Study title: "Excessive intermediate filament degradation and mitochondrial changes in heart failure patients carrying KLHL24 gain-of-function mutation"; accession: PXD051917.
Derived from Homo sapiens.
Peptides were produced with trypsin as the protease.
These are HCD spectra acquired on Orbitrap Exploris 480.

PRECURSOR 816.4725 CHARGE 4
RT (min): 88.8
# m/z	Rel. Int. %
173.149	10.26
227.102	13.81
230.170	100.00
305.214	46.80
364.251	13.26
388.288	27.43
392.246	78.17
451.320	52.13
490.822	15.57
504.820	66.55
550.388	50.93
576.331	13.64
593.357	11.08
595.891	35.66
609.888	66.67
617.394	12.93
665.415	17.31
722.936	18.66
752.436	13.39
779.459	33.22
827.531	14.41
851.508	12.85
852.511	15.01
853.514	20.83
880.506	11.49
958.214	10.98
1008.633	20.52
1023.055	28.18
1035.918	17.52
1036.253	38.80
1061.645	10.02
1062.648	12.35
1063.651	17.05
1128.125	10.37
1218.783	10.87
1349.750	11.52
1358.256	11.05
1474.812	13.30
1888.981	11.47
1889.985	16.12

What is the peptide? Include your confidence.
1. (+304.21)-SPSK(+304.21)PLPEVTDEYK(+304.21)NDVK(+304.21) (confidence 0.99)

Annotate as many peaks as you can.
- b1, 392.246
- b6^2+, 609.888
- b4^2+, 504.820
- y1, 451.320
- y2, 550.388
- intact tag, 305.214
- y4, 779.459
- y12^2+, 1023.055
- b4, 1008.633
- b8^2+, 722.936
- y3, 665.415
- int PSK(+304.21)PL, 827.531
- int PE, 227.102
- b3, 576.331
- y7^2+, 752.436
- a1, 364.251
- int PSK(+304.21), 617.394
- b11^2+, 880.506
- y14^2+, 1128.125

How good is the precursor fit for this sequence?
The theoretical value, m/z 816.4723, yields a relative error of +0.2 ppm.

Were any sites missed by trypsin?
Yes, 1: after K14.

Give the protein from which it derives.
Lupus La protein (SSB, P05455), residues 92 to 109.

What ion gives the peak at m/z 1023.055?
The peak at m/z 1023.055 is assigned to y12^2+, which represents the last 12 residues (PEVTDEYKNDVK), charge 2+.